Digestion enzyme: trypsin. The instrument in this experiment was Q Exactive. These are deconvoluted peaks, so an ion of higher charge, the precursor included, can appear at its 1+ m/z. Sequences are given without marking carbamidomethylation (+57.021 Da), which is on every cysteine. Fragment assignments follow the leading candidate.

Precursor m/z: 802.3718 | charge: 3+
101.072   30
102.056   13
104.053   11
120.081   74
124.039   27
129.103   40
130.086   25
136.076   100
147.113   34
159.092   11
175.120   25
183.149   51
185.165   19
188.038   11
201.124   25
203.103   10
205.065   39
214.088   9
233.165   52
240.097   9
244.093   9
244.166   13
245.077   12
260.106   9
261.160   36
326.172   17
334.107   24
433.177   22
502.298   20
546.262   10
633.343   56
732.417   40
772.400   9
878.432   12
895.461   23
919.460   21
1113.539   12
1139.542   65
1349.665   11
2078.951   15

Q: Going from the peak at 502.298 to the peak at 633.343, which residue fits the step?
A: Peak-to-peak difference 131.045; matches methionine (M), residue mass 131.040.

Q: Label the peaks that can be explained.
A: y(1) (147.113), y(4) (502.298), y(5) (633.343), y(6) (732.417), y(7) (895.461), y(9) (1139.542), y(11) (1349.665), b(2) (205.065), b(3) (334.107), b(4) (433.177), b(5) (546.262), y(1)-H2O (129.103), y(1)-NH3 (130.086), LF-CO internal (233.165), DE internal (245.077), MQ internal (260.106), LF internal (261.160), DPI internal (326.172), Q immonium (101.072), E immonium (102.056), M immonium (104.053), F immonium (120.081), Y immonium (136.076)

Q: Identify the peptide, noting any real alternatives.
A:
1) GM[Oxidation]EVLFM[Oxidation]TDPIDEYVMQQVK [99%]

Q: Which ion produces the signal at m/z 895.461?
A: Ion: y(7). m/z: 895.461. Corresponds to the last 7 residues (YVMQQVK), charge 1+.